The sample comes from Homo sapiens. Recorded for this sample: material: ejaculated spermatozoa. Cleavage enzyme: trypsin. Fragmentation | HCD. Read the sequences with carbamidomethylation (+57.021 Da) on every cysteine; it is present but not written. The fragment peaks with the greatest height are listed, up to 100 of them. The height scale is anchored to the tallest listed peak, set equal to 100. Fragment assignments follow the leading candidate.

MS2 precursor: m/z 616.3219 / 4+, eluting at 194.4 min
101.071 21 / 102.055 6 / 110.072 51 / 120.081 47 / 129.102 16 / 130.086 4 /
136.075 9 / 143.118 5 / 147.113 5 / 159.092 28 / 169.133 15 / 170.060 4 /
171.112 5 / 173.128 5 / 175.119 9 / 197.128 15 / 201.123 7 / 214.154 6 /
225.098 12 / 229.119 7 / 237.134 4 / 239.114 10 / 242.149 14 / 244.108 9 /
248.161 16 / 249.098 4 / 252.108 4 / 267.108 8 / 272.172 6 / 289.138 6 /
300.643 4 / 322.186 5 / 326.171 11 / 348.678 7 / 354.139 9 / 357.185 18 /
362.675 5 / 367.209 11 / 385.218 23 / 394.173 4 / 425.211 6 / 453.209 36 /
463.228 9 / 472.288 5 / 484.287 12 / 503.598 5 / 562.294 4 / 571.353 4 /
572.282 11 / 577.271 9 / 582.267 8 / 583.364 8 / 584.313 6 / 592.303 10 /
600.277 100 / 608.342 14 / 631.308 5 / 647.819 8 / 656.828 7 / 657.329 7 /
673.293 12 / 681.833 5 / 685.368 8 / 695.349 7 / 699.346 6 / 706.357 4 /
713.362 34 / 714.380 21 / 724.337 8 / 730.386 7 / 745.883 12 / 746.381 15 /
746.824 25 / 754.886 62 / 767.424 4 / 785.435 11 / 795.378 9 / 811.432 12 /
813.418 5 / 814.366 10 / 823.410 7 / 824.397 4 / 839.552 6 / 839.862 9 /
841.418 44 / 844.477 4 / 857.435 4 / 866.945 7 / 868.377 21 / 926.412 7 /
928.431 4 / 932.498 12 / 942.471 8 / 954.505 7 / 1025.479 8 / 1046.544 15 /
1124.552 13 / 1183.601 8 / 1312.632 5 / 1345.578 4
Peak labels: 147.11 (y1); 248.16 (y2); 385.22 (y3); 484.29 (y4); 583.36 (y5); 785.44 (y7); 932.50 (y8); 1046.54 (y9); 1183.60 (y10); 592.30 (y10^2); 1312.63 (y11); 656.83 (y11^2); 706.36 (y12^2); 754.89 (y13^2); 503.60 (y13^3); 811.43 (y14^2); 225.10 (b2); 354.14 (b3); 453.21 (b4); 600.28 (b5); 300.64 (b5^2); 713.36 (b6); 357.19 (b6^2); 841.42 (b7); 954.51 (b8); 129.10 (y1-H2O); 130.09 (y1-NH3); 367.21 (y3-H2O); 767.42 (y7-H2O); 647.82 (y11-H2O^2); 745.88 (y13-H2O^2); 746.38 (y13-NH3^2); 866.95 (y15-NH3^2); 582.27 (b5-H2O); 695.35 (b6-H2O); 823.41 (b7-H2O); 824.40 (b7-NH3); 425.21 (a4); 572.28 (a5); 685.37 (a6); 169.13 (int. PV-CO); 197.13 (int. PV); 201.12 (int. EV-CO); 214.15 (int. LQ-CO); 229.12 (int. EV); 237.13 (int. VH); 239.11 (int. HT); 242.15 (int. LQ); 249.10 (int. EH-H2O); 252.11 (int. HN); 267.11 (int. EH); 326.17 (int. PVE); 463.23 (int. PVEH); 577.27 (int. PVEHN); 724.34 (int. PVEHNF); 101.07 (Q immonium); 102.06 (E immonium); 110.07 (H immonium); 120.08 (F immonium); 657.33 (y11^2+i)
Top candidate: HSEVFLQLPVEHNFAMVVHTK
Chance of being right: 0.99
Calculated monoisotopic mass: 2461.2576 Da
Error: +0.3 ppm
Cleavages seen: 18 of 20
Organism: Homo sapiens
Observed mass: 2461.258 Da
Order taken from the database: H1-S2, A15-M16